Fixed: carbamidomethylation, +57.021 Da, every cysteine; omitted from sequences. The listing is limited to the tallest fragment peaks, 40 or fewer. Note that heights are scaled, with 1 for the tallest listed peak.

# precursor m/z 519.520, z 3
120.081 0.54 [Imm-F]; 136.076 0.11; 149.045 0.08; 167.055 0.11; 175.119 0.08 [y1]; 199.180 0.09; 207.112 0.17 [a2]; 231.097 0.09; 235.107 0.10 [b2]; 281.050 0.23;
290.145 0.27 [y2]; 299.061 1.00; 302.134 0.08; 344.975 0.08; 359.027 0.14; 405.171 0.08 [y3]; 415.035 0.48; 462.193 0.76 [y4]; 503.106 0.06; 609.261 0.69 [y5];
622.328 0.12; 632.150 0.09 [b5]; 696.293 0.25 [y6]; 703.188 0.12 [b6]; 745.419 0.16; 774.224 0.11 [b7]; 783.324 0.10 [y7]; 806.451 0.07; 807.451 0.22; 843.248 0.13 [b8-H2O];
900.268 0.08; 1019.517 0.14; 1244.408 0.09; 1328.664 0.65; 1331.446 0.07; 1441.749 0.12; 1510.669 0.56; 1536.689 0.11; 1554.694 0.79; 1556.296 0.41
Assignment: FSSQEAASSFGDDR with an iron(III) ion in place of three protons (+52.911 Da) (unlocalised)
Reliability: 0.90
Protein match: Propionyl-CoA carboxylase alpha chain, mitochondrial (Pcca, Q91ZA3)
Species: Mus musculus
Observed mass: 1555.538 Da

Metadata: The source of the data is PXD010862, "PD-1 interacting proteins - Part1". Sample origin: Mus musculus. Experimental condition: material: CD4+ effector T cells; extract: Strep-Tactin affinity purification of PD-1 complexes. Digest: trypsin. The peptides were measured on Orbitrap Fusion Lumos. The peak lists were processed by MaxQuant, which moves fragments of known charge to their 1+ m/z.